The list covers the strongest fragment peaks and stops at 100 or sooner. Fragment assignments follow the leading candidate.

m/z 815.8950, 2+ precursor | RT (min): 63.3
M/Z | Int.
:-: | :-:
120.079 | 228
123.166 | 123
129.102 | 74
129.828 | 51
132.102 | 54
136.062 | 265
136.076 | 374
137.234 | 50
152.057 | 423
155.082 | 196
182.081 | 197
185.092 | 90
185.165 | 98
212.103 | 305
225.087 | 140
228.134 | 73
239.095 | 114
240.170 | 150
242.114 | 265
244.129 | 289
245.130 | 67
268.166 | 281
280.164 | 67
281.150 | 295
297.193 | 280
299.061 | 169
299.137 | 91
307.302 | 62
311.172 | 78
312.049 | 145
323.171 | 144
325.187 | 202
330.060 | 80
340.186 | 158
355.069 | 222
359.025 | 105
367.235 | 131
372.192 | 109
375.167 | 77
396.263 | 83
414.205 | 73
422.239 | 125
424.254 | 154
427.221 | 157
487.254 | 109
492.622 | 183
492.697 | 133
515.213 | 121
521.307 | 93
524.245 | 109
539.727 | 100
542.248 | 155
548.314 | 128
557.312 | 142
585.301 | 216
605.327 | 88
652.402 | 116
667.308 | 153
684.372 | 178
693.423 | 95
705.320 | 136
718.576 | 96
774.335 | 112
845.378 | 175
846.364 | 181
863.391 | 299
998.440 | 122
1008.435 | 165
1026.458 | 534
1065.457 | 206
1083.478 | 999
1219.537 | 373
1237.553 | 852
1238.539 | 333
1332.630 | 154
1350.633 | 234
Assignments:
y1	182.081
y2	281.150
y5	548.314
y6	605.327
b3	375.167
b7	705.320
b9	863.391
b10	1026.458
b11	1083.478
b13	1237.553
b14	1350.633
b8-H2O	774.335
b9-H2O	845.378
b9-NH3	846.364
b10-H2O	1008.435
b11-H2O	1065.457
b13-H2O	1219.537
b14-H2O	1332.630
internal GPG	212.103
internal GSV	244.129
internal PGL	268.166
internal PNS	299.137
internal GPGL	325.187
internal PGLV	367.235
imm Y	136.076
Candidate peptides:
#1 YPNSGSVSAYGPGLVY (0.95)
Theoretical neutral mass: 1629.7675 Da
Error: +4.9 ppm
Explained intensity: 49%
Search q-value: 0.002
Source protein: Filamin-B (FLNB, O75369)
Position in protein: 1818-1833
Protein's organism: Homo sapiens
Observed mass: 1629.775 Da

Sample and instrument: The material is from Homo sapiens. Sample details: strain: C1R.B*35:01; material: B-lymphoblastoid cells; genotype: transfected with HLA-B*35:01; treatment: uninfected; extract: HLA class I peptides immunopurified with W6/32 antibody; fraction: pool 2. Digestion enzyme: none used. Analysis was carried out on Q Exactive.